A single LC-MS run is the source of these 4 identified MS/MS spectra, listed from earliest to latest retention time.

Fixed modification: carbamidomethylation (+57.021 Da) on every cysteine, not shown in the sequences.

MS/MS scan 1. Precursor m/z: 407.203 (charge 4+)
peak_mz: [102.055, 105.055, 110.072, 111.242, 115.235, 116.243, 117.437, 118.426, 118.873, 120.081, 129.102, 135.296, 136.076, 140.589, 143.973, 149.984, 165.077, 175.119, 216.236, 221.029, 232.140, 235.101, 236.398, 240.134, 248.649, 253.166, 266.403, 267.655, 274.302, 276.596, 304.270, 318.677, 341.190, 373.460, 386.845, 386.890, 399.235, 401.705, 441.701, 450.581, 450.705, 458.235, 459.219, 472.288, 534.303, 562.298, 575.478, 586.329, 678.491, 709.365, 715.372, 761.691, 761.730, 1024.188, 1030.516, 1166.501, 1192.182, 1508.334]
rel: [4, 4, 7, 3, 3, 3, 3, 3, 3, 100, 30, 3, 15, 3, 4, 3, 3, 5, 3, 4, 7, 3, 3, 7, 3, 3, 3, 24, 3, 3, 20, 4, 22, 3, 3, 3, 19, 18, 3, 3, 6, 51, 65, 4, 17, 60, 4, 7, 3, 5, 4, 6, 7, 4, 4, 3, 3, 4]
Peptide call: LREYFN(+0.98)SEKPEGR
Certainty: 99%
Identified fragments: {"E immonium": 102.055, "F immonium": 120.081, "Y immonium": 136.076, "y1": 175.119, "y2": 232.140, "b2-NH3": 253.166, "b3": 399.235, "y7²⁺": 401.705, "y8-NH3²⁺": 450.705, "y4": 458.235, "y8²⁺": 459.219, "a4": 534.303, "b4": 562.298, "y5": 586.329, "b5": 709.365, "y6": 715.372}

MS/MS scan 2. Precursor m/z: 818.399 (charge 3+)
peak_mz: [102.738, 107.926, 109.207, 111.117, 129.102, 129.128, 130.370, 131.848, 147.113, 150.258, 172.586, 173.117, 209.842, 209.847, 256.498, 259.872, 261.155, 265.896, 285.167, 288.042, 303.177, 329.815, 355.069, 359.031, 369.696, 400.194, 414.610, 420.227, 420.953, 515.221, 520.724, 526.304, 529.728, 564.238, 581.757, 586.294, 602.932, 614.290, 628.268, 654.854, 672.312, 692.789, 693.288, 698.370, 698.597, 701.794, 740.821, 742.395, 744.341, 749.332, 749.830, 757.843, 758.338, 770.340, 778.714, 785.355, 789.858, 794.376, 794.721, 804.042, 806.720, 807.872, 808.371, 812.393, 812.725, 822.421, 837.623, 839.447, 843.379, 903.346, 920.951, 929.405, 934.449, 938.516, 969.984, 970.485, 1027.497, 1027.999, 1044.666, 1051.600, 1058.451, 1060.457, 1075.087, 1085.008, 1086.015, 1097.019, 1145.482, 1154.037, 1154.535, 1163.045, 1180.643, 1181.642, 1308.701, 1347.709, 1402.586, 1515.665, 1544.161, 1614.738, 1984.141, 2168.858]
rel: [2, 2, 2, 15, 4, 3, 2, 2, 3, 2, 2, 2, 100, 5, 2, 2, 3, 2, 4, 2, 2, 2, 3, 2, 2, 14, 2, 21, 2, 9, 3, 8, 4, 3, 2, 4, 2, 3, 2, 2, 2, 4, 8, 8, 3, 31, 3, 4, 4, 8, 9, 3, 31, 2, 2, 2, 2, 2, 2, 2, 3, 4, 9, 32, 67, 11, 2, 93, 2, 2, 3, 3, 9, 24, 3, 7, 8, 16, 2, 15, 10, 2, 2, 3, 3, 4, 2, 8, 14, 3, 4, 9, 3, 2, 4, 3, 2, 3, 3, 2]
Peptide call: QRN(+0.98)DVGGGGSESQELVPRPGGNNK
Certainty: 98%
Identified fragments: {"y1-H2O": 129.102, "y1": 147.113, "y2": 261.155, "b2": 285.167, "b3": 400.194, "y8²⁺": 420.227, "b4": 515.221, "b11-H2O²⁺": 520.724, "y10²⁺": 526.304, "b11²⁺": 529.728, "b12-H2O²⁺": 564.238, "y6": 586.294, "b5": 614.290, "b13-H2O²⁺": 628.268, "y12²⁺": 654.854, "b14-H2O²⁺": 692.789, "b14-NH3²⁺": 693.288, "y13²⁺": 698.370, "b14²⁺": 701.794, "y7": 742.395, "b15-H2O²⁺": 749.332, "b15-NH3²⁺": 749.830, "b15²⁺": 758.338, "b8": 785.355, "b16²⁺": 807.872, "parent-H2O³⁺": 812.393, "parent-NH3³⁺": 812.725, "y8-NH3": 822.421, "y8": 839.447, "b10": 929.405, "b18²⁺": 934.449, "y9": 938.516, "y20²⁺": 969.984, "y20²⁺ iso1": 970.485, "y21²⁺": 1027.497, "y21²⁺ iso1": 1027.999, "y10": 1051.600, "b11": 1058.451, "y22²⁺": 1085.008, "b22²⁺": 1097.019, "b12": 1145.482, "b23²⁺": 1154.037, "b23²⁺ iso1": 1154.535, "y11": 1180.643, "y12": 1308.701, "b14": 1402.586, "b15": 1515.665, "b16": 1614.738}

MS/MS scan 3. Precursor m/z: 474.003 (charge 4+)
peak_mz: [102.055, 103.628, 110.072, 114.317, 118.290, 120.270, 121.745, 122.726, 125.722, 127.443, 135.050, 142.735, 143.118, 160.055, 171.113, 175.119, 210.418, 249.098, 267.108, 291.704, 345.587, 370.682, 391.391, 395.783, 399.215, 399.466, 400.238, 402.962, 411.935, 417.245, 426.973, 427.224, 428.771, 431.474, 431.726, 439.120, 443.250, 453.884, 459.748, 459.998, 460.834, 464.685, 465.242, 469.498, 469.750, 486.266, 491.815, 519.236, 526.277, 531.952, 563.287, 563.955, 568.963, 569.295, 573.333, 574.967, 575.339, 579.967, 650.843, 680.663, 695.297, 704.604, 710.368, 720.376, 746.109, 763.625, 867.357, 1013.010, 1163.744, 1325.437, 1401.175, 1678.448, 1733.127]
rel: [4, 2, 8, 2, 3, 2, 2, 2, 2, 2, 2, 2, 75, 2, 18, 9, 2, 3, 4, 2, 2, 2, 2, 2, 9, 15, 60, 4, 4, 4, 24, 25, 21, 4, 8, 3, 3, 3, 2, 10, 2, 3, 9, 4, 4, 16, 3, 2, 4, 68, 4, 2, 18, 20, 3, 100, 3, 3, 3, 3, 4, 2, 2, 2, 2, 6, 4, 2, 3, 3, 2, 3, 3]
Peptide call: GLEHEEARDLLGRLER
Certainty: 99%
Identified fragments: {"E immonium": 102.055, "H immonium": 110.072, "a2": 143.118, "b2": 171.113, "y1": 175.119, "internal EH-H2O": 249.098, "internal EH": 267.108, "y13⁴⁺": 399.215, "y13⁴⁺ iso1": 399.466, "y10³⁺": 400.238, "y3": 417.245, "y7²⁺": 428.771, "y14⁴⁺": 431.474, "y14⁴⁺ iso1": 431.726, "y11³⁺": 443.250, "y15⁴⁺": 459.748, "parent-H2O⁴⁺": 469.498, "parent-NH3⁴⁺": 469.750, "y12³⁺": 486.266, "b9²⁺": 519.236, "y13³⁺": 531.952, "y14³⁺": 574.967, "b6": 695.297, "y12-NH3²⁺": 720.376}

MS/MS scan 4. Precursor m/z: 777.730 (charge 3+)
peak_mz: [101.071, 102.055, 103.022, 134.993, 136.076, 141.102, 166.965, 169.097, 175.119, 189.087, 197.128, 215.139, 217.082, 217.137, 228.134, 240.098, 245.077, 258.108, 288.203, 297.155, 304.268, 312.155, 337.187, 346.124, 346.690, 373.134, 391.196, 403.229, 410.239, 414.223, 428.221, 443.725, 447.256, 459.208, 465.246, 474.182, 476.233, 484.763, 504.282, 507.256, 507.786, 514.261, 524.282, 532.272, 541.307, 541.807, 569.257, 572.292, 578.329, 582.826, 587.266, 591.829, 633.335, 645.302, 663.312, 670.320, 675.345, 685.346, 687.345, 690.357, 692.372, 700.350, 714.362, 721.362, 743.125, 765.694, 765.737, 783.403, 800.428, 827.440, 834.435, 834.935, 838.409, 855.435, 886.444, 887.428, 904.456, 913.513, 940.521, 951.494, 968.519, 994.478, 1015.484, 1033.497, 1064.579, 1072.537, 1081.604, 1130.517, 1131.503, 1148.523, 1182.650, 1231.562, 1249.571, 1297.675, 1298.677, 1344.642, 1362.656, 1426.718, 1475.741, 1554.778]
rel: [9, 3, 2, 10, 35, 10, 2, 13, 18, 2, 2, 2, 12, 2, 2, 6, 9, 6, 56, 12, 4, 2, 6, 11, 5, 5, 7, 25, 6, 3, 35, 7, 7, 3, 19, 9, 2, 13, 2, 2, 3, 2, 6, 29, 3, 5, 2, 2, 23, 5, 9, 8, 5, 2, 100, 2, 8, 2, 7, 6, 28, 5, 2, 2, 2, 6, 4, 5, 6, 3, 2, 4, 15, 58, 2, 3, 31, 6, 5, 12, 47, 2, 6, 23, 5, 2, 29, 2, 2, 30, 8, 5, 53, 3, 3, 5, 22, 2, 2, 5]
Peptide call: PAPAQLNYLLTDEQIMEDLR as its M+1 isotope
Certainty: 90%
Identified fragments: {"Q immonium": 101.071, "E immonium": 102.055, "Y immonium": 136.076, "a2": 141.102, "b2": 169.097, "y1": 175.119, "internal TD-CO": 189.087, "internal LT-H2O": 197.128, "internal LT": 215.139, "internal TD": 217.082, "internal LN": 228.134, "internal EQ-H2O": 240.098, "internal DE": 245.077, "internal EQ": 258.108, "y2": 288.203, "internal PAQ": 297.155, "b4": 337.187, "internal TDE": 346.124, "internal DEQ": 373.134, "internal LNY": 391.196, "y3": 403.229, "internal PAQL": 410.239, "y7-H2O²⁺": 443.725, "internal LTDE": 459.208, "b5": 465.246, "internal TDEQ": 474.182, "internal LNYL": 504.282, "y4-H2O": 514.261, "internal PAQLN": 524.282, "y4": 532.272, "b6": 578.329, "y5-H2O": 645.302, "y5": 663.312, "b7-NH3": 675.345, "internal PAQLNY": 687.345, "b7": 692.372, "y18³⁺": 721.362, "a8": 827.440, "b8-NH3": 838.409, "b8": 855.435, "y7-H2O": 886.444, "y7-NH3": 887.428, "y7": 904.456, "a9": 940.521, "b9-NH3": 951.494, "b9": 968.519, "y8-H2O": 1015.484, "y8": 1033.497, "b10-NH3": 1064.579, "y18-H2O²⁺": 1072.537, "b10": 1081.604, "y9-H2O": 1130.517, "y9-NH3": 1131.503, "y9": 1148.523, "b11": 1182.650, "y10-H2O": 1231.562, "y10": 1249.571, "b12": 1297.675, "b12 iso1": 1298.677, "y11-H2O": 1344.642, "y11": 1362.656, "b13": 1426.718, "y12": 1475.741, "b14": 1554.778}

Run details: Species of origin: Homo sapiens. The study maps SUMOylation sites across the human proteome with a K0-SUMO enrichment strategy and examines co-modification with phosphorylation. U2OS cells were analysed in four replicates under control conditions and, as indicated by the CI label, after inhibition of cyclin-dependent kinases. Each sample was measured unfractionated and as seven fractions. The enzyme used for digestion was trypsin. Dissociation method: HCD.